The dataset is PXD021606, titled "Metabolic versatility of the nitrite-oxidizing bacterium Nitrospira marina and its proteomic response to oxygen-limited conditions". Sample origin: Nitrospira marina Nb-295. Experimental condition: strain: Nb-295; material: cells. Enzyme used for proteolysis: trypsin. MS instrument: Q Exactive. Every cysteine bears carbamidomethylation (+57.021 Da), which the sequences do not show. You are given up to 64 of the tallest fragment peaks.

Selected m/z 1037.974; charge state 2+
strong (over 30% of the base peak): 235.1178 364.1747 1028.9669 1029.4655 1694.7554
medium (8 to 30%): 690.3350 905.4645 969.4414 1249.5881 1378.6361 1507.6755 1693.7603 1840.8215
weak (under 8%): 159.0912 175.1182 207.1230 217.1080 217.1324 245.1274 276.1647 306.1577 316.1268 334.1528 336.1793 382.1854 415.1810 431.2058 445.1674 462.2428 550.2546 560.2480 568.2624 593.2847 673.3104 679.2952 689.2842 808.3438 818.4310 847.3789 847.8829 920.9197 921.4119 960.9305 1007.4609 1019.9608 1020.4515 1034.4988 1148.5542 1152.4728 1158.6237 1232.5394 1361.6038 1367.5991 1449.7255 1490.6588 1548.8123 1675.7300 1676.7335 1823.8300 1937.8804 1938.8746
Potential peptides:
1. HPFWEETNESKPMWTR 99%
Elemental formula: C94H131N25O27S | Calculated mass: 2073.9367 Da | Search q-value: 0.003 | Stretches of unproven order: none
Peak assignments:
immonium W	159.0912
y1	175.1182
a2	207.1230
b2-H2O	217.1080
PF-CO internal	217.1324
b2	235.1178
PF internal	245.1274
y2	276.1647
FW-CO internal	306.1577
WE internal	316.1268
FW internal	334.1528
b3-H2O	364.1747
b3	382.1854
PMW internal	415.1810
PFW internal	431.2058
WEE internal	445.1674
y3	462.2428
b4-H2O	550.2546
PFWE internal	560.2480
b4	568.2624
y4	593.2847
y5-NH3	673.3104
b5-H2O	679.2952
y5	690.3350
b6-H2O	808.3438
y6	818.4310
y13++	847.3789
y13++ isotope	847.8829
y7	905.4645
y14++	920.9197
y15-NH3++	960.9305
y15++	969.4414
parent-H2O++	1028.9669
parent-NH3++	1029.4655
y8	1034.4988
y9	1148.5542
b9-H2O	1152.4728
y10	1249.5881
y11-NH3	1361.6038
b11-H2O	1367.5991
y11	1378.6361
y12-NH3	1490.6588
y12	1507.6755
y13-H2O	1675.7300
y13-NH3	1676.7335
y13	1693.7603
y13 isotope	1694.7554
y14	1840.8215
y15	1937.8804
y15 isotope	1938.8746